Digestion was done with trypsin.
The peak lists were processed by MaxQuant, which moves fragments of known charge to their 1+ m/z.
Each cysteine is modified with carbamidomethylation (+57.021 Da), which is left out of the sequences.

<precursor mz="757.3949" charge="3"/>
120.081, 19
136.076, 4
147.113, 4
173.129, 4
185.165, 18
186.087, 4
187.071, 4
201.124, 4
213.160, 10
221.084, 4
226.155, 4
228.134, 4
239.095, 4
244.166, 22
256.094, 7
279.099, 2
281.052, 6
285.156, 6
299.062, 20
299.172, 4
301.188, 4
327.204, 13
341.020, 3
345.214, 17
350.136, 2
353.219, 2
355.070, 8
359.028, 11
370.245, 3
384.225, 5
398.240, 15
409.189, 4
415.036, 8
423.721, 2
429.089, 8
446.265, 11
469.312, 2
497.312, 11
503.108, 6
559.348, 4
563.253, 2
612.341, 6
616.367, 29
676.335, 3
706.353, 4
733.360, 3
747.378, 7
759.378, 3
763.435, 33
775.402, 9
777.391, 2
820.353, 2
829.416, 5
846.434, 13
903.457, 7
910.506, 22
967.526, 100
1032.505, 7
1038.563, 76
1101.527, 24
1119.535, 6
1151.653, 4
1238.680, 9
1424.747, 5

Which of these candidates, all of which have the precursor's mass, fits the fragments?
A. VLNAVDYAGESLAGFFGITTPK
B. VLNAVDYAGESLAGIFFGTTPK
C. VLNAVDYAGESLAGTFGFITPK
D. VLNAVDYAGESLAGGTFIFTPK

Answer: A
b and y ions matched to peaks: 23 for A, 20 for B, 19 for C and 19 for D.

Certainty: near certain, 99%
Fragment annotation:
ion	m/z
y9	967.526
y10	1038.563
y7	763.435
y6	616.367
b11-H2O	1101.527
y8	910.506
y2	244.166
imm(F)	120.081
a2	185.165
y3	345.214
b4	398.240
b8	846.434
b3	327.204
y4	446.265
b5	497.312
b2	213.160
b7	775.402
y12	1238.680
b9	903.457
b10	1032.505
b6	612.341
b11	1119.535
NAV internal	285.156
y14	1424.747
b8-NH3	829.416
y2-H2O	226.155
y11	1151.653
LNA internal	299.172
SL-CO internal	173.129
y1	147.113
GE internal	187.071
NA internal	186.087
GFFG internal	409.189
y5	559.348
imm(Y)	136.076
SL internal	201.124
LN internal	228.134
a4	370.245
DYA internal	350.136
DY internal	279.099
a5	469.312